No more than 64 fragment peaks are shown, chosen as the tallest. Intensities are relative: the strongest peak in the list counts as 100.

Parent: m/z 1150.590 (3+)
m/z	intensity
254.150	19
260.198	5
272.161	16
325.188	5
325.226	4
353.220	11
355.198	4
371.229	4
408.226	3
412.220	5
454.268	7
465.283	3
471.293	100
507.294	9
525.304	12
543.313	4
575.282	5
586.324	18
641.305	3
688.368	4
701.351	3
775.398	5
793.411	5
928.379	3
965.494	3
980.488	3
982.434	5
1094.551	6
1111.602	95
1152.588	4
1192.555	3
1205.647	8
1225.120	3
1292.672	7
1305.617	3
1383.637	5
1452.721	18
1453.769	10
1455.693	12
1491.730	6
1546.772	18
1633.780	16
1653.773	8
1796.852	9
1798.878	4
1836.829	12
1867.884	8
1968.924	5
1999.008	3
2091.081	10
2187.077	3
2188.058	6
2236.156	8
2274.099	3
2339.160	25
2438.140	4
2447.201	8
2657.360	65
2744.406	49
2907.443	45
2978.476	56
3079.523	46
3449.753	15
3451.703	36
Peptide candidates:
1. GITVTAYSPLGSPDRPWAKPEDPSLLDDPNIK - 90%
Modifications: none | Calculated mass: 3448.7514 Da | Share of listed intensity explained: 73% | Backbone bonds with an ion: 15 of 31 | Taxon: Danio rerio | Measured neutral mass: 3448.748 Da | Residues whose order the peaks leave open: G1-T3, P9-L10, G11-D14, R15-W17, A18-K19, P20-D22, P23-L26, P29-N30, I31-K32
Labelled peaks: b3-H2O 254.15, y2 260.20, b3 272.16, internal-PNI 325.19, b4-H2O 353.22, internal-KPE 355.20, b4 371.23, b5-H2O 454.27, y4 471.29, b6-H2O 525.30, b6 543.31, y5 586.32, b7-H2O 688.37, y6 701.35, b8-H2O 775.40, b8 793.41, y10-NH3 1094.55, y10 1111.60, y13 1452.72, b17 1798.88, y18 2091.08, b22 2339.16, y22 2447.20, y24 2657.36, y25 2744.41, y26 2907.44, y27 2978.48, y28 3079.52, prec 3449.75

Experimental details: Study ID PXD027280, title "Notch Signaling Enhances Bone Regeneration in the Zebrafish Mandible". In terms of species, the sample is from Danio rerio. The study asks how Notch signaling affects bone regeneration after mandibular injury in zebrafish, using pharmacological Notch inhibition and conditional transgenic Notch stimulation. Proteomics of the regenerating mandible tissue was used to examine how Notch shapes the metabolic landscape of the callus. Sample details: material: regenerating mandible tissue. Proteolysis was carried out with trypsin. Which instrument? Q Exactive HF. Note that fragments of known charge are reported as if singly charged.